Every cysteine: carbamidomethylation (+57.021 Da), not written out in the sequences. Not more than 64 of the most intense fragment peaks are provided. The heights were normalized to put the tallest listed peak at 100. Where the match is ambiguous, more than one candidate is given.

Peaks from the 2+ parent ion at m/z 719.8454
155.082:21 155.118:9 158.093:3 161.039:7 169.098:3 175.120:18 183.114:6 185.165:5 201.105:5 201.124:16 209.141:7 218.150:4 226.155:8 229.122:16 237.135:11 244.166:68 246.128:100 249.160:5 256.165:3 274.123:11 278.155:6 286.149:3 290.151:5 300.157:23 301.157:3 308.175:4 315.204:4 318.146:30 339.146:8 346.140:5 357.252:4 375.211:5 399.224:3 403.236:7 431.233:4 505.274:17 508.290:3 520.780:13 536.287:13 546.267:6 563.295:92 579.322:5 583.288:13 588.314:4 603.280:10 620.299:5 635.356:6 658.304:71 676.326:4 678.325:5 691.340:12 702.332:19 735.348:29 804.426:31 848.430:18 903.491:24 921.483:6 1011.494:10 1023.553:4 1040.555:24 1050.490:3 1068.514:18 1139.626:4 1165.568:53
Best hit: CIPGYIGDPYQR
Assignment confidence: 99%
Molecular formula: C64H95N17O19S
Calculated mass: 1437.6711 Da
Error: +3.6 ppm
Source protein: Dumpy (692894, A0A8R2QU45)
Precursor neutral mass: 1437.676 Da
Ions assigned: {"y1+": 175.120, "y4+": 563.295, "y5+": 678.325, "y6+": 735.348, "y7+": 848.430, "y8+": 1011.494, "y9+": 1068.514, "y10+": 1165.568, "y10++": 583.288, "b2+": 274.123, "y1-NH3+": 158.093, "y2-NH3+": 286.149, "y4-NH3+": 546.267, "a2+": 246.128, "internal-PGY": 318.146, "internal-IPGY": 431.233, "internal-PGYIGD": 603.280}
Apparently also in the isolation window: DIAVHVLADGVSSR (2+, m/z 719.89): b3+ 300.157, b4+ 399.224, y5+ 505.274, b5+ 536.287, y6+ 620.299, b6+ 635.356, y7+ 691.340, y8+ 804.426, y9+ 903.491, y10+ 1040.555, y11+ 1139.626

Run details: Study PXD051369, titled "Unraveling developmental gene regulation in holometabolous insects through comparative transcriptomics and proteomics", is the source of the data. Organism(s): Bombyx mori. Experimental condition: material: whole animal; time: pupa, day 3 post-pupation; stage: pupa. Proteolysis was carried out with trypsin. Spectra were acquired by HCD fragmentation; the instrument was Orbitrap Exploris 480.